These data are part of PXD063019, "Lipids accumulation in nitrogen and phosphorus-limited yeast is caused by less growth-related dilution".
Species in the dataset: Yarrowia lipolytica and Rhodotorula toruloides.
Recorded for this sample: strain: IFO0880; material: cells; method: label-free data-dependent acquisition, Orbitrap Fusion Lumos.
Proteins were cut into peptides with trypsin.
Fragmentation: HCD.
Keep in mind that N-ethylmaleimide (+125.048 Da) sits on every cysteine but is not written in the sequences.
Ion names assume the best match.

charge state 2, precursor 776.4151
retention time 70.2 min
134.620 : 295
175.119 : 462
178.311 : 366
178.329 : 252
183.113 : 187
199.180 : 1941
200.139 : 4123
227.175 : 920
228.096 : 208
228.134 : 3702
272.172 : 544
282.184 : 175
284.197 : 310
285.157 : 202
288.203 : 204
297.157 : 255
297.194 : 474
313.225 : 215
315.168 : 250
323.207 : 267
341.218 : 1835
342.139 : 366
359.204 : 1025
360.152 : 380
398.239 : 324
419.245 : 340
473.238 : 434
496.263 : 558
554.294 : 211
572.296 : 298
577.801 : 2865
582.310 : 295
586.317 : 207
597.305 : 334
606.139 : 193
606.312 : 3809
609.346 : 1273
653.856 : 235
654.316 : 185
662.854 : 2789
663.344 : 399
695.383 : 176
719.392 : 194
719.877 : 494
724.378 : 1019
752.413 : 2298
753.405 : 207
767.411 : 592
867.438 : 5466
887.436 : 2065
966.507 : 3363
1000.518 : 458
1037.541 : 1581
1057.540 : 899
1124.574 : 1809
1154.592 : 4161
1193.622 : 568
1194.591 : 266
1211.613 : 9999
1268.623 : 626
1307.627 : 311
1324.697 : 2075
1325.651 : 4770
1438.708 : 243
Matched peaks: 175.12 -> y1 +R, 288.20 -> y2 +I, 419.25 -> y3 +M, 582.31 -> y4 +Y, 695.38 -> y5 +L, 752.41 -> y6 +G, 867.44 -> y7 +N[+0.9840], 966.51 -> y8 +V, 1037.54 -> y9 +A, 1124.57 -> y10 +S, 1211.61 -> y11 +S, 606.31 -> y11++, 1268.62 -> y12 +G, 1325.65 -> y13 +G, 719.88 -> y14++ +L, 227.18 -> b2 +IL, 284.20 -> b3 +G, 341.22 -> b4 +G, 586.32 -> b7 +SSA, 1194.59 -> y11-NH3, 597.31 -> y11-H2O++, 1307.63 -> y13-H2O, 654.32 -> y13-H2O++, 323.21 -> b4-H2O, 199.18 -> a2, 313.23 -> a4, 767.41 -> p-H2O++, 228.13 -> internal LGG, 315.17 -> internal LGGS
Proposed peptide: ILGGSSAVN[+0.9840]GLYMIR [99%]
Modified residues: deamidation on N9 | Calculated monoisotopic mass: 1550.8127 Da | Error: +1.9 ppm | Explained intensity: 61% | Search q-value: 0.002 | Measured neutral mass: 1550.816 Da | Residues the ladder does not order: none